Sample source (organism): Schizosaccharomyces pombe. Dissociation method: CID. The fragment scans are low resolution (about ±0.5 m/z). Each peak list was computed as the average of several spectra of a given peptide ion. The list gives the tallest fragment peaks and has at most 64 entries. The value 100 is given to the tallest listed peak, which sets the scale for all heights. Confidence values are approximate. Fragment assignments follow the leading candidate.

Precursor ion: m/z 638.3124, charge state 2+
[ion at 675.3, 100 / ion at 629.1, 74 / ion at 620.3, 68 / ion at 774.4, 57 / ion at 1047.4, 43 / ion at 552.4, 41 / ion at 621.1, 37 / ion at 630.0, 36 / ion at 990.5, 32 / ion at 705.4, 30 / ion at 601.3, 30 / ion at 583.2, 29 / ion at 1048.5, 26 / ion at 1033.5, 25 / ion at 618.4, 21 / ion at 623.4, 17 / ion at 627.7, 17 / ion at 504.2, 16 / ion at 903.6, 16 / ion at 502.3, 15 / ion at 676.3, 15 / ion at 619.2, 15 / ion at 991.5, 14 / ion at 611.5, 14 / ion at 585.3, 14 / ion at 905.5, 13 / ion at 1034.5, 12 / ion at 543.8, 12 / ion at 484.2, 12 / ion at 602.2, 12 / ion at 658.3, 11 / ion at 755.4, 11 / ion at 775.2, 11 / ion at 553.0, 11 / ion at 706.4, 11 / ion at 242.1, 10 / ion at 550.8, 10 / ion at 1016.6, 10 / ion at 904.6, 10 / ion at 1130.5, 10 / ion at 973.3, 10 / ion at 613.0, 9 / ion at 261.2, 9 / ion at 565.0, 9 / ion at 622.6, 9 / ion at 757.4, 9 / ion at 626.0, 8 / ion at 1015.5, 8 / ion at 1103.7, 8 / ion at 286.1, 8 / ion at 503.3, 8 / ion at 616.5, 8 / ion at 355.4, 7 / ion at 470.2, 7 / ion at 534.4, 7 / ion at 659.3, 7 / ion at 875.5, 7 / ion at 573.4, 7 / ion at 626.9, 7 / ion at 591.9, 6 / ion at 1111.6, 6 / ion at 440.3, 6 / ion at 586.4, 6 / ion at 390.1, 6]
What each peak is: 261.2 y2 | 390.1 y3 | 504.2 y4 | 618.4 y5 | 675.3 y6 | 774.4 y7 | 903.6 y8 | 990.5 y9 | 1103.7 y10 | 552.4 y10++ | 286.1 b3 | 502.3 b5 | 1015.5 b10 | 757.4 y7-NH3 | 355.4 b4-H2O | 484.2 b5-H2O | 755.4 b8-NH3 | 1111.6 b11-H2O | 573.4 a6 | 601.3 b6 or y5-NH3 | 658.3 b7 or y6-NH3 | 629.1 precursor-H2O++ | 676.3 y6 M+1 | 904.6 y8 M+1 | 991.5 y9 M+1
Possible peptides:
1. TALSEVGNNENK (99%)
Modified residues: none
Chemical formula: C51H86N16O22
Backbone bonds with an ion: 9 of 11
From protein: Structural maintenance of chromosomes protein 4 (cut3, P41004)
Taxon: Schizosaccharomyces pombe
Order not shown by the fragments: T1-A2, N11-K12